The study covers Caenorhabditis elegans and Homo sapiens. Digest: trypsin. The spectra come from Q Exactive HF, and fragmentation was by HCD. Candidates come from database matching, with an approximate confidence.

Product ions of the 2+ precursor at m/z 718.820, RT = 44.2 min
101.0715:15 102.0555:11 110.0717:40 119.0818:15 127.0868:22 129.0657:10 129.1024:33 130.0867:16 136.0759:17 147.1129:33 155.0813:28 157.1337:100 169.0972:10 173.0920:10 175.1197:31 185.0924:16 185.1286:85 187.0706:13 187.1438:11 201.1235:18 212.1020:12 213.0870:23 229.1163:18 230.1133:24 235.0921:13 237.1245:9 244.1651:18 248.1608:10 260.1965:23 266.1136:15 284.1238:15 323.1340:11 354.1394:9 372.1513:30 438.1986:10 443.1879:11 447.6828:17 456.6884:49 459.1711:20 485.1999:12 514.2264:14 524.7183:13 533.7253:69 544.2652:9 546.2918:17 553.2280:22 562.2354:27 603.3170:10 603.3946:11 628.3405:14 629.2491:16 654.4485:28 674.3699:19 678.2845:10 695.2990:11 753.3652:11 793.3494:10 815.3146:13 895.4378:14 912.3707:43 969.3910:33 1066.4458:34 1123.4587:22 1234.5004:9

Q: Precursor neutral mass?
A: Taking the proton mass 1.00728 off the m/z and then multiplying by 2 gives 1435.625 Da.

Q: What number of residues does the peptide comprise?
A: Residue count: 15.

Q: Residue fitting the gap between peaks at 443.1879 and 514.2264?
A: The residue matching the gap of 71.0385 is alanine (A), residue mass 71.0371.

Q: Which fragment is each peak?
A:
157.13	a2
185.13	b2
533.73	y11^2+
456.69	y9^2+
912.37	y9
110.07	imm(H)
1066.45	y11
969.39	y10
372.15	y3
155.08	int(GP)
562.24	y12^2+
127.09	int(GP-CO)
1123.46	y12
553.23	y12-H2O^2+
447.68	y9-H2O^2+
629.25	y6
266.11	int(EGP-H2O)
284.12	int(EGP)
514.23	y5
815.31	y8
187.07	int(EG)
524.72	y11-H2O^2+
235.09	y2
485.20	y10^2+
212.10	int(GPG)
443.19	y4
102.06	imm(E)
438.20	int(PGPGE)
1234.50	y13-H2O
354.14	y3-H2O

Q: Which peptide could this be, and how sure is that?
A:
1. ALEGPGPGEDAAHSE, probability 99%

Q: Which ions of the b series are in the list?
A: b2.